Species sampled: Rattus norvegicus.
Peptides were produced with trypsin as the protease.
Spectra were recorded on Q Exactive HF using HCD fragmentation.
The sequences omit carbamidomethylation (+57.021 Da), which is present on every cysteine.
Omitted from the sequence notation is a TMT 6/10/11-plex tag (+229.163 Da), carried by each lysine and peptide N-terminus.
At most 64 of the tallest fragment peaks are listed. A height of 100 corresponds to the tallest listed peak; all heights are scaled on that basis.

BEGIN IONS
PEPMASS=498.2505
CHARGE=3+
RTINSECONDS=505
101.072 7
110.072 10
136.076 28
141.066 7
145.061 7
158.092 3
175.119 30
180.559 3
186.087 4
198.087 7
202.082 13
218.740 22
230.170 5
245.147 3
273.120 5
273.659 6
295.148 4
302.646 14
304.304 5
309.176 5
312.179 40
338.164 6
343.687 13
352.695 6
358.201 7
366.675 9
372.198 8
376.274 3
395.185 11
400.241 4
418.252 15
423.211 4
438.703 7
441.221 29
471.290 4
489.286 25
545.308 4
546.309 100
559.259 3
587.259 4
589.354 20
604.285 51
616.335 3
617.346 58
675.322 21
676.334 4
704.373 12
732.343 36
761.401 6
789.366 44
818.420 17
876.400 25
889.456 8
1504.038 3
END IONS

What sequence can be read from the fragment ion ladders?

A neutral mass of 1491.730 Da follows from the precursor at m/z 498.2505 with charge 3+.

y ladder, starting at 19.018 for water plus a proton, read from the C-terminus:
y1 175.119: +156.101 = R
y2 312.179: +137.060 = H
y3 441.221: +129.042 = E
y4 604.285: +163.064 = Y
y5 675.322: +71.037 = A
y6 732.343: +57.021 = G
y7 789.366: +57.023 = G
y8 876.400: +87.034 = S
Gap from the last y ion to MH+: 616.34 = a gap (residues unknown)

b ions read from the N-terminal end; the starting point is a proton (1.007):
b2 418.252: +417.245 = tentatively G + M, or S + T, after taking off the terminal +229.16, order unknown
b3 489.286: +71.034 = A
b4 546.309: +57.023 = G
b5 617.346: +71.037 = A
b6 704.373: +87.027 = S
b7 761.401: +57.028 = G
b8 818.420: +57.019 = G
b9 889.456: +71.036 = A

Partial sequence: (417.245 Da)AGASGGAYEHR.

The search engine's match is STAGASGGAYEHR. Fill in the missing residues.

[TMT6plex]-ST weighs 417.243, for the gap of 417.245.
Peptide mass: 1491.727 Da (calculated).

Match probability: 0.99
Interpreted peaks: y(1) 175.119, y(2) 312.179, y(3) 441.221, y(4) 604.285, y(4)(2+) 302.646, y(5) 675.322, y(5)(2+) 338.164, y(6) 732.343, y(6)(2+) 366.675, y(7) 789.366, y(7)(2+) 395.185, y(8) 876.400, y(8)(2+) 438.703, b(2) 418.252, b(3) 489.286, b(4) 546.309, b(5) 617.346, b(6) 704.373, b(7) 761.401, b(8) 818.420, b(9) 889.456, y(1)-NH3 158.092, y(2)-NH3 295.148, y(3)-H2O 423.211, y(4)-NH3 587.259, b(2)-H2O 400.241, a(5) 589.354, int. SG 145.061, int. GGA 186.087, int. SGG 202.082, int. GASG 273.120, immonium H 110.072, immonium Y 136.076, tag ion 230.170